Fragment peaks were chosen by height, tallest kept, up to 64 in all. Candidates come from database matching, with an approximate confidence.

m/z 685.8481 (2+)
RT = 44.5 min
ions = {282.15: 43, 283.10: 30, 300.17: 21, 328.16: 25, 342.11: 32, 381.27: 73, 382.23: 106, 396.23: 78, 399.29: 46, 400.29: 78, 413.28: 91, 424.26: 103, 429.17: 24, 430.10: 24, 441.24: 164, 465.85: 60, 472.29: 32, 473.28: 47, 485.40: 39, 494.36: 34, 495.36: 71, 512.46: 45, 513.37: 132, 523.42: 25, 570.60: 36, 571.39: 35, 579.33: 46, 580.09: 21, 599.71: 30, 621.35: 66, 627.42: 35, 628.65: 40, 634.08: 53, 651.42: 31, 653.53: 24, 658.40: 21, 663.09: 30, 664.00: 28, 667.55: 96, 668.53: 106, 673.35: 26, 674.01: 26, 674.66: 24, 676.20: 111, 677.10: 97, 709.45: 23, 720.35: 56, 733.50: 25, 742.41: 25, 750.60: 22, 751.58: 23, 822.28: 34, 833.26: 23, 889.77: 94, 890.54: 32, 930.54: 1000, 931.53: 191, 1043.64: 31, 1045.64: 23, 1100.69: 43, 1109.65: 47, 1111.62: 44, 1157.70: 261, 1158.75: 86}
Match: NVGGLPIVDEDSR (high, 99%)
Calculated mass: 1369.6838 Da | Mass error: -1.5 ppm | Intensity explained: 56% | Cleavages seen: 7 of 12 | Observed mass: 1369.682 Da | Residues the ladder does not order: N1-V2, P6-I7, D9-D11, S12-R13
Assignments:
  621.35 y5
  720.35 y6
  930.54 y8
  465.85 y8 2+
  1043.64 y9
  1100.69 y10
  1157.70 y11
  579.33 y11 2+
  328.16 b4
  441.24 b5
  651.42 b7
  750.60 b8
  1109.65 b11
  513.37 y9-H2O 2+
  424.26 b5-NH3
  733.50 b8-NH3
  300.17 a4
  413.28 a5
  931.53 y8 isotope
  1158.75 y11 isotope

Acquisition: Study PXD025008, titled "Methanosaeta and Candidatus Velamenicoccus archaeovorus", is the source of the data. Conditions of this sample: run type: fraction series; organism: Methanosaeta and Candidatus Velamenicoccus archaeovorus (enrichment culture); material: cells; medium: methanogenic medium with limonene as carbon source; fraction: gel slice 10. Protease for the digest: trypsin. Fragment spectra were generated by CID and measured on LTQ Orbitrap Velos. Low-resolution MS/MS; allow 0.5 m/z on fragment masses.